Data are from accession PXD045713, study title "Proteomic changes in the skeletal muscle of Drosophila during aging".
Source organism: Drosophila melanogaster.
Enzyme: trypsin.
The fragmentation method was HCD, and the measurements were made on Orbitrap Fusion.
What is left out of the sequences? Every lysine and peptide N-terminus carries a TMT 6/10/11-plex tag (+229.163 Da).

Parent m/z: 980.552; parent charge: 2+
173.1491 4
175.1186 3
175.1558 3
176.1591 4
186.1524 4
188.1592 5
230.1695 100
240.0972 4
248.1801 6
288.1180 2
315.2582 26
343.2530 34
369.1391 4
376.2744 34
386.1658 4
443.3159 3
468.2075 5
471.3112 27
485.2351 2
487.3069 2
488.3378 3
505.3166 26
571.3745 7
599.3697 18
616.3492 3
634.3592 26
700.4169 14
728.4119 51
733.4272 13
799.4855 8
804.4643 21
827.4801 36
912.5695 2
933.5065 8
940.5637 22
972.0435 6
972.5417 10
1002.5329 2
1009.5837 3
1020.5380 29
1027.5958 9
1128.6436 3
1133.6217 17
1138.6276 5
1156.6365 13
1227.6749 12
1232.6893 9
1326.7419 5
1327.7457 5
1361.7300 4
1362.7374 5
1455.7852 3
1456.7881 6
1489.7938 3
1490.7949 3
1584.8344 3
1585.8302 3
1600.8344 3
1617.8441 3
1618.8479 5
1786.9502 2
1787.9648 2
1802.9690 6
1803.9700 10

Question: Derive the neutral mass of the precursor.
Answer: Taking the proton mass 1.00728 off the m/z and then multiplying by 2 gives 1959.089 Da.

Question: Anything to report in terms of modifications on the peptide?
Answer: No reportable modification.

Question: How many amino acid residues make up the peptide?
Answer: It has 13 residues.

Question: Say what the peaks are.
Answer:
ion	m/z
cleaved tag	230.1695
internal-SEA	288.1180
a1	315.2582
b1	343.2530
y1	376.2744
internal-QQE	386.1658
a2	443.3159
b2	471.3112
internal-QQEV	485.2351
y2-H2O	487.3069
y2	505.3166
a3	571.3745
b3	599.3697
y3-H2O	616.3492
y3	634.3592
a4	700.4169
b4	728.4119
y4	733.4272
a5	799.4855
y5	804.4643
b5	827.4801
a6	912.5695
y6	933.5065
b6	940.5637
prec-NH3++	972.0435
prec-NH3++ isotope	972.5417
y7-H2O	1002.5329
b7-H2O	1009.5837
y7	1020.5380
b7	1027.5958
a8	1128.6436
y8	1133.6217
b8-H2O	1138.6276
b8	1156.6365
b9	1227.6749
y9	1232.6893
b10	1326.7419
b10 isotope	1327.7457
y10	1361.7300
y10 isotope	1362.7374
b11	1455.7852
y11	1489.7938
y11 isotope	1490.7949
b12	1584.8344
b12 isotope	1585.8302
y12-NH3	1600.8344
y12	1617.8441
y12 isotope	1618.8479

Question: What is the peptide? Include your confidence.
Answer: IQQEVISEAVEEK, probability 0.99

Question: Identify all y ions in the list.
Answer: y1, y2, y3, y4, y5, y6, y7, y8, y9, y10, y11 and y12.

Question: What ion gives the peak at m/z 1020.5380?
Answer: The annotation at m/z 1020.5380 is y7, which stands for the last 7 residues (SEAVEEK), charge 1+.